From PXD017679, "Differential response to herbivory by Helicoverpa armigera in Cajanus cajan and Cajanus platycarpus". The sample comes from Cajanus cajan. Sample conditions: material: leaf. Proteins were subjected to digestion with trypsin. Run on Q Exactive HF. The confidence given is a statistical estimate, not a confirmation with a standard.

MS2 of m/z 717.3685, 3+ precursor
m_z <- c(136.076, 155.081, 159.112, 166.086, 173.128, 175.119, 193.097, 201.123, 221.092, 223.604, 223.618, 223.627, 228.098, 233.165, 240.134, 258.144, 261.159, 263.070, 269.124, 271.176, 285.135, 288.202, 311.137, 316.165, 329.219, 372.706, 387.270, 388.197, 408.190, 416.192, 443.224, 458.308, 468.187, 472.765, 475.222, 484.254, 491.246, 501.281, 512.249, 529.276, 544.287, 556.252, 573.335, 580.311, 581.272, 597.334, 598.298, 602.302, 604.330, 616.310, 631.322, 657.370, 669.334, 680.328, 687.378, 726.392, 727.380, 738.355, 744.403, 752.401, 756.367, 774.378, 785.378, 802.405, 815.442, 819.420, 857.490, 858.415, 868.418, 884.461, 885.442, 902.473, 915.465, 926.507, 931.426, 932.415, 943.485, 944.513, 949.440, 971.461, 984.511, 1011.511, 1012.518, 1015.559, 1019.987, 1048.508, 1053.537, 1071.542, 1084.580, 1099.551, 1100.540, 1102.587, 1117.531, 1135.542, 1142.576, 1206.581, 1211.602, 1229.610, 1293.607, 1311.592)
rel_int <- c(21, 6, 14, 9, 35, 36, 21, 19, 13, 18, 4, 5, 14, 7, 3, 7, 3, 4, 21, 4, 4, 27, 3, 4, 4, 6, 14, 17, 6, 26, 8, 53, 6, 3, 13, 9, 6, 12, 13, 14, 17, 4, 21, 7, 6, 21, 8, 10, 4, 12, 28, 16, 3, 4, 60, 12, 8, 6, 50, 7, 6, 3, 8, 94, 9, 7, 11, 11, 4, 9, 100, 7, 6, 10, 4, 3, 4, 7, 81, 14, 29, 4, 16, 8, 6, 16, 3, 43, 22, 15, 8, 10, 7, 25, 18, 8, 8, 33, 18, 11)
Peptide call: SLKPGNFLSASVM[Oxidation]DNDAVLR (99%)
Elemental formula: C92H152N26O31S | Precursor mass error: -0.0 ppm | Bonds covered: 16 of 19 | Protein: glutamate synthase (ferredoxin) (KK1_032080, A0A151RUY7) | Observed mass: 2149.084 Da
Fragment ions:
- y1 +R, 175.119
- y2 +L, 288.202
- y3 +V, 387.270
- y4 +A, 458.308
- y5 +D, 573.335
- y6 +N, 687.378
- y7 +D, 802.405
- y8 +M[Oxidation], 949.440
- y8^2, 475.222
- y9 +V, 1048.508
- y10 +S, 1135.542
- y11 +A, 1206.581
- y12 +S, 1293.607
- b2 +SL, 201.123
- b3 +K, 329.219
- b6 +PGN, 597.334
- b7 +F, 744.403
- b7^2, 372.706
- b8 +L, 857.490
- b9 +S, 944.513
- b9^2, 472.765
- b10 +A, 1015.559
- b11 +S, 1102.587
- y2-NH3, 271.176
- y7-NH3, 785.378
- y8-CH4SO, 885.442
- y8-H2O, 931.426
- y8-NH3, 932.415
- y8-CH4SO^2, 443.224
- y9-CH4SO, 984.511
- y10-CH4SO, 1071.542
- y10-H2O, 1117.531
- y11-CH4SO, 1142.576
- y12-CH4SO, 1229.610
- b6-NH3, 580.311
- b7-H2O, 726.392
- b7-NH3, 727.380
- b9-H2O, 926.507
- b11-H2O, 1084.580
- a2, 173.128
- PG internal, 155.081
- FL-CO internal, 233.165
- ASV-H2O internal, 240.134
- ASV internal, 258.144
- FL internal, 261.159
- M[Oxidation]D internal, 263.070
- PGN internal, 269.124
- PGNF internal, 416.192
- PGNFL internal, 529.276
- PGNFLS internal, 616.310